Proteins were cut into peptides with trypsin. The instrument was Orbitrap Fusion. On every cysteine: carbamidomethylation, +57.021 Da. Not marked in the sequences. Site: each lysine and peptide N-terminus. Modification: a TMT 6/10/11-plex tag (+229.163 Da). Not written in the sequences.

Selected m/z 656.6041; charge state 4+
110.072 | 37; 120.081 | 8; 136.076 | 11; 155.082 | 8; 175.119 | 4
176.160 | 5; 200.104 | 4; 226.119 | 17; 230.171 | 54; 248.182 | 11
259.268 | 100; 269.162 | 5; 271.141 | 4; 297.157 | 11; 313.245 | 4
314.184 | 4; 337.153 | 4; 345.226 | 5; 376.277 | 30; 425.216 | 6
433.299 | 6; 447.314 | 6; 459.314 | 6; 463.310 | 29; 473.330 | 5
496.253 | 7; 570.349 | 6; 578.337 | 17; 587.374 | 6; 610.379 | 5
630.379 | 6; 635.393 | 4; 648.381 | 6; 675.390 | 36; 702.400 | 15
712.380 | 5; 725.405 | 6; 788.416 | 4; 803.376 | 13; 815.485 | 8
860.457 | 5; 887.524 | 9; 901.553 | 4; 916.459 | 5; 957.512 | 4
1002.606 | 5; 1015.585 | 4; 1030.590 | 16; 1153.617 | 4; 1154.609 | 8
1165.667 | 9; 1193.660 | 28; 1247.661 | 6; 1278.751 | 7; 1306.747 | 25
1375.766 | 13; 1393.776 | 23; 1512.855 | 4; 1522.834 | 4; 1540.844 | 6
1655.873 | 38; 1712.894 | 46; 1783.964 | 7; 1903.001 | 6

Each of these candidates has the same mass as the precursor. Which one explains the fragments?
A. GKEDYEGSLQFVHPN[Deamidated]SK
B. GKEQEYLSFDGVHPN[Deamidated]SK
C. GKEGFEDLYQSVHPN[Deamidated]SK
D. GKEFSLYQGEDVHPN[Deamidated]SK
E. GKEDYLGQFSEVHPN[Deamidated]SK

GKEQEYLSFDGVHPN[Deamidated]SK, labeled B. Compare the matched b and y ions: 5 for A, 12 for B, 5 for C, 5 for D and 5 for E.

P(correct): 99%
Fragment assignments: 230.171 -> intact tag, 1712.894 -> b11, 1655.873 -> b10, 110.072 -> Imm-H, 675.390 -> y4, 376.277 -> y1, 463.310 -> y2, 1193.660 -> b6, 1306.747 -> b7, 1393.776 -> b8, 578.337 -> y3, 1030.590 -> b5, 1375.766 -> b8-H2O, 136.076 -> Imm-Y, 1165.667 -> a6, 120.081 -> Imm-F, 1278.751 -> a7, 1540.844 -> b9, 1002.606 -> a5, 1522.834 -> b9-H2O, 901.553 -> b4, 1512.855 -> a9